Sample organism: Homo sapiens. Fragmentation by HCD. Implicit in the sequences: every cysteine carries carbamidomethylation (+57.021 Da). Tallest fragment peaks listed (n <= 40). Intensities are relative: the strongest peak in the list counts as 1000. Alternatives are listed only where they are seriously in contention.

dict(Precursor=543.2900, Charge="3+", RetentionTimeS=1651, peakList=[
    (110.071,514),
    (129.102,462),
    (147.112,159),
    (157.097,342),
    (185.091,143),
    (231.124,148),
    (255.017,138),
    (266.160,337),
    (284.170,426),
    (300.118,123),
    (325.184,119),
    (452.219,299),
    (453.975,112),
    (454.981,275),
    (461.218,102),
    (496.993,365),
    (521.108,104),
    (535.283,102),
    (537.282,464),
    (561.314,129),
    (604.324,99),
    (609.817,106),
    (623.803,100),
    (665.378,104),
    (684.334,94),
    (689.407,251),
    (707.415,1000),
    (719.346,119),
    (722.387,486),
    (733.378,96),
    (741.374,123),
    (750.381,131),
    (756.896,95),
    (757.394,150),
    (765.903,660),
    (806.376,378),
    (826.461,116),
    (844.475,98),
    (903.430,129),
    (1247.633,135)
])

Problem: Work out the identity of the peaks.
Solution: 147.112 is y(1), 284.170 is y(2), 707.415 is y(6), 844.475 is y(7), 722.387 is y(12)++, 765.903 is y(13)++, 185.091 is b(2), 300.118 is b(3), 461.218 is b(8)++, 741.374 is b(13)++, 129.102 is y(1)-H2O, 266.160 is y(2)-H2O, 756.896 is y(13)-H2O++, 757.394 is y(13)-NH3++, 903.430 is b(8)-H2O, 452.219 is b(8)-H2O++, 157.097 is a(2), 537.282 is precursor-H2O+++, 325.184 is PNL internal, 561.314 is PNLVH internal, 110.071 is imm(H)

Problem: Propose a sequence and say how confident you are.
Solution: PSDLNEKHPNLVHK
Match confidence: 99%

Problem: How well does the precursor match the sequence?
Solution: Error in ppm: +0.2 (calculated m/z 543.2899).

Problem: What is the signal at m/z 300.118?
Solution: m/z 300.118 is b(3): the first 3 residues (PSD), charge 1+.

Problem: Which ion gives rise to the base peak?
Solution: Peak at m/z 707.415, assigned y(6): the last 6 residues (PNLVHK), charge 1+.